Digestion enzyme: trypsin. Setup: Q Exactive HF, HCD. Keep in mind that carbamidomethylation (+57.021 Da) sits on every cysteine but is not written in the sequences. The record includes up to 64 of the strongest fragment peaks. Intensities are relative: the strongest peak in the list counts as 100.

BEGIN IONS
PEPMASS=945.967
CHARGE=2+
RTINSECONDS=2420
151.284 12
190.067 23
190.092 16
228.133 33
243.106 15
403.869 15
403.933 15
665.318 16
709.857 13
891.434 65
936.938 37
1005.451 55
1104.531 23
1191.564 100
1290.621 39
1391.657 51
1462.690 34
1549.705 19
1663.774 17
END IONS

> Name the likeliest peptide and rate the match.
VQNSATVSVNPEETCKK
How sure: 99%

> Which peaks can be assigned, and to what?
{"y(10)": 1191.564, "y(7)": 891.434, "y(8)": 1005.451, "y(12)": 1391.657, "y(11)": 1290.621, "p-H2O^2": 936.938, "y(13)": 1462.690, "b(2)": 228.133, "y(9)": 1104.531, "y(14)": 1549.705, "y(15)": 1663.774, "y(5)": 665.318, "int(QN)": 243.106}